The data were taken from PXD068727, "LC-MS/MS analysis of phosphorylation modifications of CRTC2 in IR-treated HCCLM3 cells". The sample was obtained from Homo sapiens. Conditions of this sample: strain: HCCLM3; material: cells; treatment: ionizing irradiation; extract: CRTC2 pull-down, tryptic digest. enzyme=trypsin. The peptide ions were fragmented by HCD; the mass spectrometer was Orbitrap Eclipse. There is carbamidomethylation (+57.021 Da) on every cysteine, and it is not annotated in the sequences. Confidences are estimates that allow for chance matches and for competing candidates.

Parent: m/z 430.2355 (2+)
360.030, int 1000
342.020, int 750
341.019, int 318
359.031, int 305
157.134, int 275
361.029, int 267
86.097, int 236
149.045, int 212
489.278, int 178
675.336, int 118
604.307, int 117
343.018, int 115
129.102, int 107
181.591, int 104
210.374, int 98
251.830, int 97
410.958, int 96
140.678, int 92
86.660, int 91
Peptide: LAADGSLGR, probability 90%
Formula: C35H62N12O13; Theoretical neutral mass: 858.4559 Da; Precursor error: +0.6 ppm; Share of listed intensity explained: 20%; Cleavages seen: 3 of 8; Source protein: Ras and Rab interactor 1 (RIN1, Q13671); Residues: 456-464; Taxon: Homo sapiens; Residues whose order the peaks leave open: L1-A2, G5-R9
Peak labels: 489.278 y5+, 604.307 y6+ +D, 675.336 y7+ +A, 157.134 a2+, 86.097 Imm-L/I